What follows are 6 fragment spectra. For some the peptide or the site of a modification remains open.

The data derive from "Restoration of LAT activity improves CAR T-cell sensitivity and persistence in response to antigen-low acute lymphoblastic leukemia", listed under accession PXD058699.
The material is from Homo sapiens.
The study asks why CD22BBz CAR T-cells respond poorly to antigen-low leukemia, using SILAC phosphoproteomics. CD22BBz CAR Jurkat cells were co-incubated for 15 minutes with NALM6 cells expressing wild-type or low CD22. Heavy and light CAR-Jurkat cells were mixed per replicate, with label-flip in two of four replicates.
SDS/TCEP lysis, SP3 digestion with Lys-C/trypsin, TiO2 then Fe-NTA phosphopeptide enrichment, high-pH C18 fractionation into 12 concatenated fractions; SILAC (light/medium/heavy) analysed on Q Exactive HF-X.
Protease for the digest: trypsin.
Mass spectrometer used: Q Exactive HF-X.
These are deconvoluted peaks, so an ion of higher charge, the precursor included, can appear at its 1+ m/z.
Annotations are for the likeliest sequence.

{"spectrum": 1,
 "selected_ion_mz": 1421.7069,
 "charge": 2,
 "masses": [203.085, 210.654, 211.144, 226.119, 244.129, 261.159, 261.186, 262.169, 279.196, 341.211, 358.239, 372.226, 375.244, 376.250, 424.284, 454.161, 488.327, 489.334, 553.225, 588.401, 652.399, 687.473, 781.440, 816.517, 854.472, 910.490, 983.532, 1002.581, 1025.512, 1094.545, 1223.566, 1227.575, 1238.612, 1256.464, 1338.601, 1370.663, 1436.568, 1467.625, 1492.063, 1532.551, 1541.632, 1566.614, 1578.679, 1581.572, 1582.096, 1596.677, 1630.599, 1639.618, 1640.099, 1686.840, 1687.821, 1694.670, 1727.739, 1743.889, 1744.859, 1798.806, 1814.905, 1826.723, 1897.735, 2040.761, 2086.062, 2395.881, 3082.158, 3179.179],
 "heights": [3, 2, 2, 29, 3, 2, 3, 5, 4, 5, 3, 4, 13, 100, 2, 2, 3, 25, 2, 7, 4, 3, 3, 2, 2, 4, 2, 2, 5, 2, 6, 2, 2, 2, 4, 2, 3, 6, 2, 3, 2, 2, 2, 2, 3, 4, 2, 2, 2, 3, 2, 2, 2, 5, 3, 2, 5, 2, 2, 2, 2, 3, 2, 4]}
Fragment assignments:
ion	m/z
y2 +NK	261.16
y15	1686.84
y16 +G	1743.89
y17 +A	1814.91
y20 +ASL	2086.06
y2-NH3	244.13
Sequences that fit:
1. NADIDQVASLAGPGGQVEIEQNFLNNK with an M+1 precursor | possible

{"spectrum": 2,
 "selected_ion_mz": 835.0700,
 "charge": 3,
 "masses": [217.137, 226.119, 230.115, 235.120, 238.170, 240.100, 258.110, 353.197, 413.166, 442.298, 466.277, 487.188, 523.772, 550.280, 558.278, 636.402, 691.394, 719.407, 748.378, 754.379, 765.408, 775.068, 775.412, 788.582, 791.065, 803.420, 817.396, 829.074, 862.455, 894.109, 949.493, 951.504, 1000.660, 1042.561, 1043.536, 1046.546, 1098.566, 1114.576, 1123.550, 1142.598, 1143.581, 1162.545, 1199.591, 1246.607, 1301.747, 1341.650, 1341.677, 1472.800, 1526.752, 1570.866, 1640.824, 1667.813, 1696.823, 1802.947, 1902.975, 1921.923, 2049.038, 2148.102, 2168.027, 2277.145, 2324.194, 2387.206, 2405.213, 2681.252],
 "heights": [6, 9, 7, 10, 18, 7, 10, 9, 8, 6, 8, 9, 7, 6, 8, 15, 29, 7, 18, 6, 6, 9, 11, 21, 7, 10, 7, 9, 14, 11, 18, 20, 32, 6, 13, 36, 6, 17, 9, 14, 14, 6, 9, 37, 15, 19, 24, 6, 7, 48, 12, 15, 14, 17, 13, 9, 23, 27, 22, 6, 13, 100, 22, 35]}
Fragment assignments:
ion	m/z
y2 +SK(+4.03)	238.17
y3 +D	353.20
y4 +L	466.28
y6 +PQ	691.39
y9 +SGN	949.49
y10 +P	1046.55
y10^2+	523.77
y20^2+	1123.55
b2 +QE	258.11
b6	765.41
b7 +P	862.46
y11-H3PO4^2+	558.28
y12-H3PO4	1246.61
y16-H3PO4	1640.82
y17-H3PO4	1802.95
y18-H3PO4^2+	951.50
y19-H3PO4	2049.04
y20-H3PO4	2148.10
y21-H3PO4	2277.15
b2-H2O	240.10
b4-NH3	487.19
b6-NH3	748.38
b9-H2O	1042.56
b9-NH3	1043.54
b10-NH3	1142.60
a2	230.12
parent-H2O^3+	829.07
internal PQ	226.12
Sequences that fit:
1. QEVM(+15.99)VR(+6.02)PPTVMS(+79.97)PSGNPQLDSK(+4.03) | confident
Molecular formula: C95[13C]6H166[2H]4N29O38PS2
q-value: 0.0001
Species: Homo sapiens

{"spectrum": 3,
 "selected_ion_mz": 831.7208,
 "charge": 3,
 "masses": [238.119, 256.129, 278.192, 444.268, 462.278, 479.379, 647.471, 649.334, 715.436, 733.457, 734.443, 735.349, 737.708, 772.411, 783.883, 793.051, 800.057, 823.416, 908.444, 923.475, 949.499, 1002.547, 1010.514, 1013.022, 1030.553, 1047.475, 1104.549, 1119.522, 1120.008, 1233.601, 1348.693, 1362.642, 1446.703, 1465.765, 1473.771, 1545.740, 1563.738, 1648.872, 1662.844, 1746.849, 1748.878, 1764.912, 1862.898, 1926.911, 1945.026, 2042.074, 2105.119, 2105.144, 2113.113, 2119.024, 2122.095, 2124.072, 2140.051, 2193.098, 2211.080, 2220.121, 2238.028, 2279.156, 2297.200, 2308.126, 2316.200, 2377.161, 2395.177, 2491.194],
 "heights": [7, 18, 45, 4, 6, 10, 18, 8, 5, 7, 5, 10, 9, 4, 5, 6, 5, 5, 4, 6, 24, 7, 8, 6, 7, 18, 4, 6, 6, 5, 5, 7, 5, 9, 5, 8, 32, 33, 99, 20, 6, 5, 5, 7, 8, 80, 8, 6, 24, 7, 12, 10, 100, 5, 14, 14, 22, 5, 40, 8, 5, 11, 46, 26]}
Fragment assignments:
ion	m/z
y2 +PR(+6.02)	278.19
y4 +PS	462.28
y9	1047.48
y15	1746.85
y19	2238.03
y19^2+	1119.52
b3 +SPA	256.13
y4-H2O	444.27
y9-H3PO4	949.50
y15-H3PO4	1648.87
y16-H3PO4^2+	908.44
y19-H3PO4	2140.05
y20-H3PO4	2211.08
y21-H3PO4	2308.13
b3-H2O	238.12
b7-H3PO4	649.33
Sequences that fit:
1. SPAPVQS(+79.97)PR(+6.02)PQSQPPHSS(+79.97)PSPR(+6.02) | possible
2. SPAPVQS(+79.97)PR(+6.02)PQSQPPHS(+79.97)SPSPR(+6.02) | unlikely
3. SPAPVQS(+79.97)PR(+6.02)PQSQPPHSSPS(+79.97)PR(+6.02) | unlikely
Species: Homo sapiens

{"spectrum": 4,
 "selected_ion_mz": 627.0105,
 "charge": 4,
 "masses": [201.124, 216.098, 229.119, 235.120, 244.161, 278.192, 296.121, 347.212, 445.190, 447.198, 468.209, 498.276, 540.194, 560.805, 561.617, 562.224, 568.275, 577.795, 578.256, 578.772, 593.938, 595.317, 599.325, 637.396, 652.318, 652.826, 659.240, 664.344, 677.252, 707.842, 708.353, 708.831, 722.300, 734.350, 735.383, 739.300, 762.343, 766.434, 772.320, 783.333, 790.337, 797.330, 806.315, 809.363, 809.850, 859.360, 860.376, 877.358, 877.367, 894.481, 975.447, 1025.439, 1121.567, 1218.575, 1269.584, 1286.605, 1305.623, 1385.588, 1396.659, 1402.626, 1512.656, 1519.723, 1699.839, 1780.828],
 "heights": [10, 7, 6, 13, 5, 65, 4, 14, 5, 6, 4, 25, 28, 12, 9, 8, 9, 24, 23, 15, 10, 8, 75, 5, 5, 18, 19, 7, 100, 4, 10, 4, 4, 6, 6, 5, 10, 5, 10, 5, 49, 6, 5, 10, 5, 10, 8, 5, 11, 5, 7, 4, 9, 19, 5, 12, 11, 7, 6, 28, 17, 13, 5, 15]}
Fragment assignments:
ion	m/z
y2 +PR(+6.02)	278.19
y3 +S(+79.97)	445.19
y5 +SK(+4.03)	664.34
y6 +A	735.38
y10	1218.58
y11 +S(+79.97)	1385.59
b2 +HP	235.12
b4 +PD	447.20
b5 +D	562.22
b6 +D	677.25
b7 +L	790.34
b8 +S	877.37
y3-H3PO4	347.21
y6-H3PO4	637.40
y8-NH3	975.45
y10-H3PO4^2+	560.81
y12-H3PO4	1402.63
y13-NH3^2+	806.32
y14-H3PO4^2+	809.36
b6-H2O	659.24
b7-H2O	772.32
b8-H2O	859.36
a7	762.34
internal LS	201.12
internal SQ	216.10
internal DL	229.12
internal PPDDD	540.19
Sequences that fit:
1. HPPDDDLSQDS(+79.97)PEQEASK(+4.03)S(+79.97)PR(+6.02) | confident
Molecular formula: C89[13C]6H145[2H]4N29O46P2
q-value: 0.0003
Species: Homo sapiens

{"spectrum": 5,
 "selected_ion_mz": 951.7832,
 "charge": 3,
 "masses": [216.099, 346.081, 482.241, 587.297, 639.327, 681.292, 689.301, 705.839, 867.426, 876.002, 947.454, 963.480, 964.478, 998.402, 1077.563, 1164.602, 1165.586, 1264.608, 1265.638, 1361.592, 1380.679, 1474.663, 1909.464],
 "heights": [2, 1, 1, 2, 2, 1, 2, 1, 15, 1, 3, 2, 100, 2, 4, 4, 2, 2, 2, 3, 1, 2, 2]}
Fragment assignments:
ion	m/z
y5	639.33
y7 +PM	867.43
y8 +P	964.48
y9 +L	1077.56
y10 +S	1164.60
y11 +T	1265.64
b12	1361.59
b12^2+	681.29
b13 +I	1474.66
y8-NH3	947.45
internal NT	216.10
Sequences that fit:
1. LSYPPHSVS(+79.97)PTDINTSLPPMSSFHR(+6.02) | possible
2. LSY(+79.97)PPHSVSPTDINTSLPPMSSFHR(+6.02) | unlikely
3. LSYPPHS(+79.97)VSPTDINTSLPPMSSFHR(+6.02) | unlikely
4. LS(+79.97)YPPHSVSPTDINTSLPPMSSFHR(+6.02) | unlikely
Species: Homo sapiens

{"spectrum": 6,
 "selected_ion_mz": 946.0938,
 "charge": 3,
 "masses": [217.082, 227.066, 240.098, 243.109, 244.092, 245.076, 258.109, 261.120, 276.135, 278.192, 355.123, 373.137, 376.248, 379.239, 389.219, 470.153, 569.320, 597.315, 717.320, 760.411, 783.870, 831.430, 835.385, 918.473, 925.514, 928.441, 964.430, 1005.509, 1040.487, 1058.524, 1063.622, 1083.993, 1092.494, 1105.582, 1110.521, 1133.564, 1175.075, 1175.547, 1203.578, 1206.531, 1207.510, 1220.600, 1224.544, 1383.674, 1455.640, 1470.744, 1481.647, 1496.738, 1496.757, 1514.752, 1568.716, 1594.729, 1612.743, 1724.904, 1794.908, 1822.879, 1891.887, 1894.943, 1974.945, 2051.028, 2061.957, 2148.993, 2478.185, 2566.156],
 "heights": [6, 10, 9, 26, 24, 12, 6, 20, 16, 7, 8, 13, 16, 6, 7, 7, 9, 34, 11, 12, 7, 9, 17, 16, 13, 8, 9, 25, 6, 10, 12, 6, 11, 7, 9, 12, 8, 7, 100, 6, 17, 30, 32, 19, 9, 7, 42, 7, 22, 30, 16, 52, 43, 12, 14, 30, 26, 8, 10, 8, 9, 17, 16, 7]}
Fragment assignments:
ion	m/z
y2 +QN	261.12
y11	1224.54
b2 +FQ	276.14
b3 +L	389.22
b5 +AH	597.32
b13	1612.74
b15 +PL	1822.88
y2-H2O	243.11
y2-NH3	244.09
y3-NH3	373.14
y11-H2O	1206.53
y11-NH3	1207.51
y21-H3PO4^2+	1175.55
b8-H3PO4	925.51
b10-H3PO4	1203.58
b12-H2O	1481.65
b13-H3PO4	1514.75
b13-H2O	1594.73
b15-H3PO4	1724.90
b16-H2O	1891.89
b18-H2O^2+	1040.49
b21-H3PO4^2+	1175.08
b22-H3PO4	2478.19
a5	569.32
internal DE-CO	217.08
internal DE-H2O	227.07
internal EQ-H2O	240.10
internal DE	245.08
internal EQ	258.11
Sequences that fit:
1. FQLAHPR(+6.02)S(+79.97)PT(+79.97)PTLPLSTSSFDEQN | probable
Molecular formula: C112[13C]6H182N32O45P2
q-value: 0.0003
Species: Homo sapiens